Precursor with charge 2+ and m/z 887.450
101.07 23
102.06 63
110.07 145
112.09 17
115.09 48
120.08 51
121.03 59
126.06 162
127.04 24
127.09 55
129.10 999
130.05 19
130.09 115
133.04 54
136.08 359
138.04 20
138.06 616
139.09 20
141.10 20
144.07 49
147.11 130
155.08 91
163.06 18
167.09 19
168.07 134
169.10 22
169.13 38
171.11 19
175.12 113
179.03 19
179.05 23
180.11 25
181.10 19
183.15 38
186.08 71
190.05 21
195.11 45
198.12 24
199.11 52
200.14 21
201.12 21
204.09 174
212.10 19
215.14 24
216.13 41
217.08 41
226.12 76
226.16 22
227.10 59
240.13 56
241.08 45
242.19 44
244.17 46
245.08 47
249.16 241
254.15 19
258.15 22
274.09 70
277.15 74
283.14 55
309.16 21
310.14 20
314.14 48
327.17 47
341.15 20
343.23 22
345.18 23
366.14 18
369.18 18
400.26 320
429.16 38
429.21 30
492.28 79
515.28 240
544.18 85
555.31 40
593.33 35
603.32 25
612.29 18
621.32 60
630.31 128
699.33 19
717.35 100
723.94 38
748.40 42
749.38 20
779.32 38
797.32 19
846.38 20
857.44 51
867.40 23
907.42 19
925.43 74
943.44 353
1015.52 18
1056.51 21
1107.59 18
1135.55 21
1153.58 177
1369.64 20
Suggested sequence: YLKSEPIPESN(deam)DGPVK
How sure: confident
Molecular formula: C79H124N18O28 | Calculated monoisotopic mass: 1772.8832 Da | Matched intensity: 52% | Cleavages seen: 12 of 15 | Protein: Protein disulfide-isomerase A3 (PDIA3, P30101) | Precursor neutral mass: 1772.885 Da | Order taken from the database: Y1-L2, P6-I7, P14-V15
Matched peaks:
| m/z | ion |
|---|---|
| 147.11 | y1 +K |
| 343.23 | y3 +PV |
| 400.26 | y4 +G |
| 515.28 | y5 +D |
| 630.31 | y6 +N(deam) |
| 717.35 | y7 +S |
| 846.38 | y8 +E |
| 943.44 | y9 +P |
| 1153.58 | y11 +PI |
| 1369.64 | y13 +SE |
| 749.38 | y14++ +K |
| 277.15 | b2 +YL |
| 492.28 | b4 +KS |
| 621.32 | b5 +E |
| 129.10 | y1-H2O |
| 130.09 | y1-NH3 |
| 699.33 | y7-H2O |
| 925.43 | y9-H2O |
| 1135.55 | y11-H2O |
| 603.32 | b5-H2O |
| 249.16 | a2 |
| 593.33 | a5 |
| 254.15 | GPV internal |
| 314.14 | SEP internal |
| 327.17 | KSE-H2O internal |
| 345.18 | KSE internal |
| 369.18 | DGPV internal |
| 429.16 | PESN(deam) internal |
| 102.06 | imm E |
| 136.08 | imm Y |

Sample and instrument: The sample originates from Homo sapiens. Recorded for this sample: material: primary fibroblasts; treatment: untreated control; extract: cytoplasmic fraction; method: LC-MS/MS data-dependent, Q Exactive, label-free. Proteolysis was carried out with trypsin. Fragmentation method: HCD.